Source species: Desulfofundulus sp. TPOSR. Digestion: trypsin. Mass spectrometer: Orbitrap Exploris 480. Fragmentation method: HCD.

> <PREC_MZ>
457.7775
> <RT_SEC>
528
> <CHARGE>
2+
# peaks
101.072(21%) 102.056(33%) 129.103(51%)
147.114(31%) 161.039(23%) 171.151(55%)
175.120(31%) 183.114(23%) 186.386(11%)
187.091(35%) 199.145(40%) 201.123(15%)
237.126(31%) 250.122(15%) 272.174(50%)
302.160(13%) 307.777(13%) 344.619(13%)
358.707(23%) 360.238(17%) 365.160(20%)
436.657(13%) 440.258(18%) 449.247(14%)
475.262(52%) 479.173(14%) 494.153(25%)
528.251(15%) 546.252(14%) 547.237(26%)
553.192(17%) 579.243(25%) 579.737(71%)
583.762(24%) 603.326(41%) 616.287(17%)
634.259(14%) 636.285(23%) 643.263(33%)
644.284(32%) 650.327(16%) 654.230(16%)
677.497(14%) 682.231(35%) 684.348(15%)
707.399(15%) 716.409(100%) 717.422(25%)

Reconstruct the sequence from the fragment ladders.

With m/z 457.7775 and charge 2+, the precursor has a neutral mass of 913.540 Da.

y ions, from the C-terminus, starting at water plus a proton (19.018):
y1 175.120: +156.102 = R
y3 360.238: +185.118 = possibly G + K (order not shown)
y4 475.262: +115.024 = D
y5 603.326: +128.064 = Q
y6 716.409: +113.083 = L/I
Spacing between the final y ion and MH+: 198.14 = perhaps V + V

Result: [gap 198.14]LQD[gap 185.118]R, incomplete where a mass is shown. L stands for leucine or isoleucine, which have the same mass.

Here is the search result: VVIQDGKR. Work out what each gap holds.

- VV: calculated 198.137, observed 198.14
- GK: calculated 185.116, observed 185.118
The whole peptide comes to 913.535 Da, against 913.540 measured.

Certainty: secure
Fragment annotation: 716.409 = y6; 171.151 = a2; 475.262 = y4; 603.326 = y5; 199.145 = b2; 175.120 = y1; 358.707 = y6^2; 101.072 = Q immonium; 360.238 = y3; 302.160 = y5^2